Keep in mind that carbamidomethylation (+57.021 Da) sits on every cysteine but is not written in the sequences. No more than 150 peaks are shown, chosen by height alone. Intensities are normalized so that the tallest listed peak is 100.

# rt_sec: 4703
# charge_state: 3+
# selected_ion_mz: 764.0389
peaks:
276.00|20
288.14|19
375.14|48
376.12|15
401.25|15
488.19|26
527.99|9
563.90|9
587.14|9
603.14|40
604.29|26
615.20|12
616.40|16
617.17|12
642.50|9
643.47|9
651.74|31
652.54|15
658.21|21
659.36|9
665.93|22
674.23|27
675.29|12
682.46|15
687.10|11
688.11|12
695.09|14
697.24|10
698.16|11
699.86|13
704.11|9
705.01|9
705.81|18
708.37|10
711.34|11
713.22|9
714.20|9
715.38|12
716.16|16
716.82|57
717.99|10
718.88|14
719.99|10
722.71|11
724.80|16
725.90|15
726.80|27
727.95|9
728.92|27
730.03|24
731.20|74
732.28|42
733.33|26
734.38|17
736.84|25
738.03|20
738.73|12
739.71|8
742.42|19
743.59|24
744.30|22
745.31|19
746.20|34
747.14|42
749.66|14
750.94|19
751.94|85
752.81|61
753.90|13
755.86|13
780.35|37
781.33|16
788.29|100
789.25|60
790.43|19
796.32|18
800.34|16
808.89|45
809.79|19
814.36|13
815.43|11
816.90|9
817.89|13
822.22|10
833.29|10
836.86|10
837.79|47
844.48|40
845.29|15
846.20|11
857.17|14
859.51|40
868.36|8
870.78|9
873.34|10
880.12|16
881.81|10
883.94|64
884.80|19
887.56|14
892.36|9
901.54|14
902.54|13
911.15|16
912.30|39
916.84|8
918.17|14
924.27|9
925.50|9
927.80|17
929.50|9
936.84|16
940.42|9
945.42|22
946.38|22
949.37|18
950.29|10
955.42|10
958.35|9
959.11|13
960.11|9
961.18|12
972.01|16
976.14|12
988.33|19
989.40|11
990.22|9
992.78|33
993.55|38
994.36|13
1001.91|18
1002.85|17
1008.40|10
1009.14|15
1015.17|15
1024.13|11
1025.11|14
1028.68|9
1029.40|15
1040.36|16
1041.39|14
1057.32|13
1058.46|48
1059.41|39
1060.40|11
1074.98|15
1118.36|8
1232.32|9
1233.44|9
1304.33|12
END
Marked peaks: 288.14: y2, 401.25: y3, 488.19: y4, 603.14: y5, 674.23: y6, 731.20: y7, 788.29: y8, 859.51: y9, 988.33: y10, 816.90: y16++, 958.35: y19++, 276.00: b2, 375.14: b3, 658.21: b6, 1118.36: b10, 616.40: b11++, 716.82: b13++, 751.94: b14++, 780.35: b15++, 808.89: b16++, 844.48: b17++, 945.42: b19++, 1001.91: b20++, 1058.46: b21++, 651.74: b12++ or y13++, 376.12: b3 iso1, 659.36: b6 iso1, 675.29: y6 iso1, 732.28: y7 iso1
Interpretation: FQVPGEMEAEIAEAGGADSLLR [99%]
Molecular formula: C98H156N26O35S
Precursor error: +0.1 ppm
Backbone bonds with an ion: 15 of 21

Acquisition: The peptides come from proteins digested with trypsin. Spectra were acquired by CID fragmentation. Fragments were measured at unit resolution, so match them within 0.5 m/z.